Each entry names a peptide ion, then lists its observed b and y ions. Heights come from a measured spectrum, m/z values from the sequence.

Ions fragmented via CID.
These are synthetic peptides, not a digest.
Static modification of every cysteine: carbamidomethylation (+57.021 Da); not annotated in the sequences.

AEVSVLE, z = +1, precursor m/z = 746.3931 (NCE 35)
261.145 [0.040] <y2>
300.155 [0.151] <b3>
360.213 [0.051] <y3>
387.187 [0.091] <b4>
447.245 [0.111] <y4>
486.256 [0.687] <b5>
546.313 [0.172] <y5>
599.340 [1.000] <b6>
675.356 [0.020] <y6>

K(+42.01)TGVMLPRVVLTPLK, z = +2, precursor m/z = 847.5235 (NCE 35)
272.160 [0.040] <b2>
329.182 [0.030] <b3>
357.250 [0.360] <y3>
385.217 [0.010] <b7++>
428.250 [0.050] <b4>
458.297 [0.110] <y4>
463.313 [0.010] <y8++>
512.802 [0.020] <b9++>
559.291 [0.030] <b5>
562.336 [0.020] <b10++>
571.381 [0.060] <y5>
618.878 [0.010] <b11++>
633.902 [0.030] <y11++>
669.402 [0.030] <b12++>
670.450 [0.030] <y6>
672.375 [0.060] <b6>
683.436 [0.020] <y12++>
711.947 [0.110] <y13++>
717.929 [0.060] <b13++>
762.471 [0.050] <y14++>
769.518 [0.030] <y7>
774.471 [0.040] <b14++>
925.529 [0.030] <b8>
1022.672 [0.410] <y9>
1024.597 [0.080] <b9>
1123.666 [0.210] <b10>
1135.756 [0.150] <y10>
1236.750 [0.340] <b11>
1266.797 [0.220] <y11>
1337.797 [1.000] <b12>
1365.865 [0.020] <y12>
1422.886 [0.080] <y13>
1523.934 [0.010] <y14>
1547.934 [0.120] <b14>

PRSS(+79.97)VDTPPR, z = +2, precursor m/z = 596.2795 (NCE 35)
254.161 [0.010] <b2>
369.224 [0.070] <y3>
426.187 [0.010] <y7++>
470.272 [0.240] <y4>
509.224 [0.020] <b9++>
547.753 [1.000] <y9++>
585.299 [0.010] <y5>
684.367 [0.020] <y6>
722.287 [0.130] <b6>
823.335 [0.020] <b7>

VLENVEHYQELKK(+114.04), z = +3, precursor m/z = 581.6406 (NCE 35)
213.160 [0.080] <b2>
342.202 [0.030] <b3>
389.251 [0.030] <y2>
411.211 [0.010] <b7++>
456.245 [0.010] <b4>
461.753 [0.030] <y6++>
492.743 [0.010] <b8++>
502.335 [0.040] <y3>
530.283 [0.050] <y7++>
555.314 [0.060] <b5>
556.772 [0.070] <b9++>
594.804 [0.090] <y8++>
621.293 [0.030] <b10++>
631.377 [0.050] <y4>
644.338 [0.050] <y9++>
677.836 [0.010] <b11++>
684.356 [0.010] <b6>
701.360 [0.270] <y10++>
741.883 [0.020] <b12++>
759.436 [0.020] <y5>
765.881 [1.000] <y11++>
821.415 [0.020] <b7>
822.423 [0.130] <y12++>
922.499 [0.010] <y6>

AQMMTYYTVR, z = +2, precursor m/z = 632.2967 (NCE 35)
200.103 [0.180] <b2>
274.187 [0.040] <y2>
331.143 [0.200] <b3>
375.235 [0.140] <y3>
462.184 [0.110] <b4>
532.749 [0.050] <y8++>
538.298 [0.250] <y4>
563.232 [0.120] <b5>
596.778 [0.060] <y9++>
701.362 [0.230] <y5>
726.295 [0.130] <b6>
802.409 [0.430] <y6>
889.358 [0.070] <b7>
933.450 [0.490] <y7>
990.406 [0.040] <b8>
1064.490 [1.000] <y8>
1089.474 [0.040] <b9>